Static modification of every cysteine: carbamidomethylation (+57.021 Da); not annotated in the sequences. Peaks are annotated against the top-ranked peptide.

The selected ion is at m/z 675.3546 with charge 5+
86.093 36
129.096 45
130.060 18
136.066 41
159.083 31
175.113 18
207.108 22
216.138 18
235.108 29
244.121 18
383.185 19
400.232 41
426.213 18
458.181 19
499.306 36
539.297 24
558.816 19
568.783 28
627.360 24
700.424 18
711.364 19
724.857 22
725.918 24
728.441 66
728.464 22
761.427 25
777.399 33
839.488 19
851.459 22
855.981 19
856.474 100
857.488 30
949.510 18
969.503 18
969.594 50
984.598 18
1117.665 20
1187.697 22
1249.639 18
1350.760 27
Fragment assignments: 728.441 -> y6; 969.594 -> y8; 400.232 -> y3; 499.306 -> y4; 1350.760 -> y11; 1187.697 -> y10; 839.488 -> y7-NH3
Sequence: GVLETFSGTETNKIWPYVYAFLQTKVPQR 60%
Observed mass: 3371.737 Da

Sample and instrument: Biological source: Homo sapiens. Proteolysis was carried out with trypsin. Mass spectrometer: TripleTOF 5600.